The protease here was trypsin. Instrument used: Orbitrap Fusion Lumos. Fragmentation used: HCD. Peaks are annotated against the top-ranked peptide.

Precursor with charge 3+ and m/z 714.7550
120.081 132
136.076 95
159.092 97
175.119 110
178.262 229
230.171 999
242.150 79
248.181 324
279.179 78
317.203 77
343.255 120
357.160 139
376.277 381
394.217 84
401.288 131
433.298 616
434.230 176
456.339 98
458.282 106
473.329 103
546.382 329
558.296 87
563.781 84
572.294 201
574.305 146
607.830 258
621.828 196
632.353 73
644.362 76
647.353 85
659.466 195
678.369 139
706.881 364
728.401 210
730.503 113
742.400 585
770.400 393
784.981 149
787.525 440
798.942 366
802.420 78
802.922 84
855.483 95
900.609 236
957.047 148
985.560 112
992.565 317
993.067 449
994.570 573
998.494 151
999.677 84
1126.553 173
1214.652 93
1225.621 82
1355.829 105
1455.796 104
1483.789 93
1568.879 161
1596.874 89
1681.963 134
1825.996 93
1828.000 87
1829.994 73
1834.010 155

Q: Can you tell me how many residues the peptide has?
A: The peptide has 16 residues.

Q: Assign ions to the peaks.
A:
230.171,tag ion
242.150,internal IGA
317.203,b1
357.160,internal PMQ
376.277,y1
394.217,b5++
433.298,y2
434.230,b6-NH3++
546.382,y3
563.781,b8-NH3++
572.294,b8++
574.305,b3
621.828,b9++
659.466,y4
678.369,b10++
706.881,b11++
730.503,y5
742.400,b12++
770.400,b5-NH3
784.981,y13++
787.525,y6
798.942,b13++
855.483,b14++
900.609,y7
998.494,b7-NH3
999.677,y8
1126.553,b8-NH3
1225.621,b9-NH3
1355.829,y11
1455.796,a12
1483.789,b12
1568.879,a13
1596.874,b13

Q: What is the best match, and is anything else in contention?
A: (+229.16)-SQEGRPMQVIGALIGK(+229.16)
Reliability: confident, 99%
Competing matches: none

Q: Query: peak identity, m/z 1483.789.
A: The ion observed at m/z 1483.789 is b12. It represents the first 12 residues (SQEGRPMQVIGA), charge 1+.

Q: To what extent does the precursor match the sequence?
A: The theoretical value, m/z 714.7538, yields a relative error of +1.6 ppm.

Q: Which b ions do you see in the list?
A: b1, b3, b5, b8, b9, b10, b11, b12, b13 and b14.